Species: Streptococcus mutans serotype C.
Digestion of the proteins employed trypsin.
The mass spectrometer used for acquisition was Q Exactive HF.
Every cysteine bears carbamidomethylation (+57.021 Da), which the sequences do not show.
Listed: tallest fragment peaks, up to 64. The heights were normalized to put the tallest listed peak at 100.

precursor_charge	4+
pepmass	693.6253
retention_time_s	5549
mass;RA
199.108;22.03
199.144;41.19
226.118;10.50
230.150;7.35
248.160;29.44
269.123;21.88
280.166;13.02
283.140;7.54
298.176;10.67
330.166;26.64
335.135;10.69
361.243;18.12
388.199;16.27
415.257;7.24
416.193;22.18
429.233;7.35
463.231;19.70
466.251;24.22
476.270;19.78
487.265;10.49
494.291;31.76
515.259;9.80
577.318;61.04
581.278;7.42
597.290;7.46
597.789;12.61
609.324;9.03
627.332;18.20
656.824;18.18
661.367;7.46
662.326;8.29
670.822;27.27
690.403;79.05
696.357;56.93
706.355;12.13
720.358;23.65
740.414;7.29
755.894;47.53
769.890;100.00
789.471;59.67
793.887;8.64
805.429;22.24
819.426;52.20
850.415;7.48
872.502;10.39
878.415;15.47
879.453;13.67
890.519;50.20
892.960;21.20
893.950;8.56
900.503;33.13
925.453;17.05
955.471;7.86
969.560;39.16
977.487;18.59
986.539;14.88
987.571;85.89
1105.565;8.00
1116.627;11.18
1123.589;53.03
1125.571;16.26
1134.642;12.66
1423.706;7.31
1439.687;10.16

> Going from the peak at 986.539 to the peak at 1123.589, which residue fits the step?
The match is histidine (H): gap 137.050, residue mass 137.059.

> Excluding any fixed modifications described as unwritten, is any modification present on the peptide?
Modifications to report: none.

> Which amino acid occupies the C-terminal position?
K, that is, lysine.

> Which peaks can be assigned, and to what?
248.160 (y2+ +TK), 361.243 (y3+ +I), 476.270 (y4+ +D), 577.318 (y5+ +T), 690.403 (y6+ +L), 789.471 (y7+ +V), 890.519 (y8+ +T), 987.571 (y9+ +P), 494.291 (y9++), 1134.642 (y10+ +F), 199.144 (b2+ +VV), 661.367 (b6+), 986.539 (b9+ +PID), 1123.589 (b10+ +H), 696.357 (b13++ +PGN), 769.890 (b14++ +F), 819.426 (b15++ +V), 892.960 (b16++ +F), 230.150 (y2-H2O+), 872.502 (y8-H2O+), 969.560 (y9-H2O+), 1116.627 (y10-H2O+), 515.259 (b5-H2O+), 740.414 (b7-H2O+), 199.108 (internal PT), 269.123 (internal PGN), 280.166 (internal PTV-H2O), 298.176 (internal PTV), 330.166 (internal LTD), 335.135 (internal YGN), 415.257 (internal TVLT), 416.193 (internal PGNF), 429.233 (internal VLTD), 463.231 (internal YGNK), 627.332 (internal PTVLTD), 662.326 (internal PGNFVF)

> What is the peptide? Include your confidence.
- VVYGNKPIDHPGNFVFPTVLTDITK	99%

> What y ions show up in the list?
y2, y3, y4, y5, y6, y7, y8, y9 and y10.

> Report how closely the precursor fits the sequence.
We calculate m/z 693.6246, so the error is +1.0 ppm.

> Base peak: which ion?
m/z 769.890 is b14++: the first 14 residues (VVYGNKPIDHPGNF), charge 2+.

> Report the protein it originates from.
NAD-dependent succinate-semialdehyde dehydrogenase (IGS65_007430, A0AAX1K196), residues 329 to 353.